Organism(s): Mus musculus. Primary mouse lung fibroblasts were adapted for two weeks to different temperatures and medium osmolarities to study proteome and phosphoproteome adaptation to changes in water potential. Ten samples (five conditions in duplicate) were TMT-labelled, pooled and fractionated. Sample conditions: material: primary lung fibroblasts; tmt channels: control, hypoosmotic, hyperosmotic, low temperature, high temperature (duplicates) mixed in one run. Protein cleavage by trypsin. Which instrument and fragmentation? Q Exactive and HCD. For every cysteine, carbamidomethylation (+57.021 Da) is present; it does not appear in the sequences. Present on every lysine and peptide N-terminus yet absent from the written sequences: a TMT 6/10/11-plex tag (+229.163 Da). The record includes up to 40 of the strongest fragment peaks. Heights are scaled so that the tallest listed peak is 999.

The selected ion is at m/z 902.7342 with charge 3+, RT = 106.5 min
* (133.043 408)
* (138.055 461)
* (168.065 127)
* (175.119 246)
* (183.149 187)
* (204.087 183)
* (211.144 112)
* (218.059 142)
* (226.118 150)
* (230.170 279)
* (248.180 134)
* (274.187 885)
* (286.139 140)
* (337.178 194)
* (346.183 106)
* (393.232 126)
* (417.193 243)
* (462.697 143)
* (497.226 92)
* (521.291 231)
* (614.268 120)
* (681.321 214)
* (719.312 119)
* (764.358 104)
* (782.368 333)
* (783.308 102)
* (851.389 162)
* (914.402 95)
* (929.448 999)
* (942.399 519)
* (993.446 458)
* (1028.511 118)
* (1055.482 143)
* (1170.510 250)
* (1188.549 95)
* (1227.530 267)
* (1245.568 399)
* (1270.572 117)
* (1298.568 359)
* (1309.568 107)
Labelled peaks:
| m/z | ion |
|---|---|
| 175.119 | y1 |
| 274.187 | y2 |
| 783.308 | y6 |
| 993.446 | y8 |
| 497.226 | y8++ |
| 1309.568 | y11 |
| 393.232 | b1 |
| 521.291 | b2 |
| 681.321 | b3 |
| 782.368 | b4 |
| 942.399 | b5 |
| 1055.482 | b6 |
| 1170.510 | b7 |
| 1227.530 | b8 |
| 1298.568 | b9 |
| 719.312 | y6-CH4SO |
| 929.448 | y8-CH4SO |
| 1028.511 | y9-CH4SO |
| 1188.549 | y10-CH4SO |
| 1245.568 | y11-CH4SO |
| 764.358 | b4-H2O |
| 914.402 | a5 |
| 1270.572 | a9 |
| 183.149 | PL-CO internal |
| 211.144 | PL internal |
| 218.059 | GC internal |
| 286.139 | LDG internal |
| 133.043 | imm(C(cam)) |
| 230.170 | whole tag |
Plausible peptides:
- YQCTCLDGAVGCVPLCSM[+15.9949]DVR, 0.99
Mods: oxidation on M18
Calculated monoisotopic mass: 2705.1943 Da
Precursor error: -5.0 ppm
Explained intensity: 79%
Source protein: CCN family member 2 (Ccn2, P29268)
Location: 121-141
Species: Mus musculus
Stretches of unproven order: G11-V13, P14-L15, C16-D19